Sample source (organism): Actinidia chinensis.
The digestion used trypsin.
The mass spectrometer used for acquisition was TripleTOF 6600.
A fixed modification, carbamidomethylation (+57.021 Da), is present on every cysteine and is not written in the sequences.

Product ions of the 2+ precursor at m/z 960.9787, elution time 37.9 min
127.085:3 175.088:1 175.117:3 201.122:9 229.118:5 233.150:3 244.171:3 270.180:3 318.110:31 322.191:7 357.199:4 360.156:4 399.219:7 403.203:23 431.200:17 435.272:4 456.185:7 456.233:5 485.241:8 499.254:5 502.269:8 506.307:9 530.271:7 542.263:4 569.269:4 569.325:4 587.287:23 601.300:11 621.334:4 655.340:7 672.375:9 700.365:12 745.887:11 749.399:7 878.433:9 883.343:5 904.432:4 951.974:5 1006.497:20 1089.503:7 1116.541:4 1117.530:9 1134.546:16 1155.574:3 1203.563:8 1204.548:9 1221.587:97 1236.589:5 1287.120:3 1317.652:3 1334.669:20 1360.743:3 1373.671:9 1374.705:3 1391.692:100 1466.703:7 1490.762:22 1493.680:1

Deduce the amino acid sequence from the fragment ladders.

The precursor ion (m/z 960.9787, charge 2+) has a neutral mass of 1919.943 Da.

y ions in order from the C-terminus, measured from water plus a proton (19.018):
y1 175.117: +156.099 = R
y2 322.191: +147.074 = F
y3 435.272: +113.081 = L/I
y4 506.307: +71.035 = A
y5 621.334: +115.027 = D
y6 749.399: +128.065 = Q
y7 878.433: +129.034 = E
y8 1006.497: +128.064 = Q
y9 1134.546: +128.049 = Q
y10 1221.587: +87.041 = S
y11 1334.669: +113.082 = L/I
y12 1391.692: +57.023 = G
y13 1490.762: +99.070 = V
The gap from the last y ion to the whole peptide (MH+) is 430.19, which corresponds to a stretch of undetermined residues

b ions: N-terminus first, starting mass one proton (1.007):
b ion 318.110: +317.103 = possibly M + W (order not shown)
b ion 431.200: +113.090 = L/I
b ion 530.271: +99.071 = V
b ion 587.287: +57.016 = G
b ion 700.365: +113.078 = L/I

That gives <gap 317.103>LVGLSQQEQDALFR; these steps do not settle the rest. Each L may be isoleucine.

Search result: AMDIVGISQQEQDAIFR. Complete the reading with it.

Gap 317.103 -> AMD (317.105)
Calculated mass 1919.941 Da; observed 1919.943 Da.

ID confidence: 99%
Annotation:
1391.692,y12
1221.587,y10
318.110,b3
587.287,b6
403.203,a4
1490.762,y13
1006.497,y8
1334.669,y11
431.200,b4
1134.546,y9
700.365,b7
745.887,y13 2+
506.307,y4
201.122,internal-IS
672.375,a7
878.433,y7
1117.530,y9-NH3
1373.671,y12-H2O
1204.548,y10-NH3
502.269,a5
1203.563,y10-H2O
322.191,y2
530.271,b5
749.399,y6
229.118,internal-DI
951.974,prec-H2O 2+
569.269,b6-H2O
360.156,internal-MDI
435.272,y3
621.334,y5
1116.541,y9-H2O
175.117,y1
270.180,internal-IVG
1317.652,y11-NH3
175.088,a2